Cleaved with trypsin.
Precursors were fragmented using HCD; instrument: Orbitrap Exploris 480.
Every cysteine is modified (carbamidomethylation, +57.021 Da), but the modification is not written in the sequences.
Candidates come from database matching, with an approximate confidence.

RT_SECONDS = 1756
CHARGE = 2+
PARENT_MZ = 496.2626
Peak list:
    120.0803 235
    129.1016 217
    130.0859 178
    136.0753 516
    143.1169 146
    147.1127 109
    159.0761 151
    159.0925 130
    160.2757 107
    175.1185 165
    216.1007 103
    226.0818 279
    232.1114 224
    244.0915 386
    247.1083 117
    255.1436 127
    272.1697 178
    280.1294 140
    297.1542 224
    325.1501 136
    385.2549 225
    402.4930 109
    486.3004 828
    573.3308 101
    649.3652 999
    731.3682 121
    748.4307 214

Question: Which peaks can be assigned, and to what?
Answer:
- y1 +R, 175.1185
- y2 +P, 272.1697
- y3 +L, 385.2549
- y4 +T, 486.3004
- y5 +Y, 649.3652
- y6 +V, 748.4307
- b2 +EN, 244.0915
- y2-NH3, 255.1436
- b2-H2O, 226.0818
- b3-H2O, 325.1501
- a2, 216.1007
- immonium Y, 136.0753

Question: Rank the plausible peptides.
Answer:
  ENVYTLPR (99%)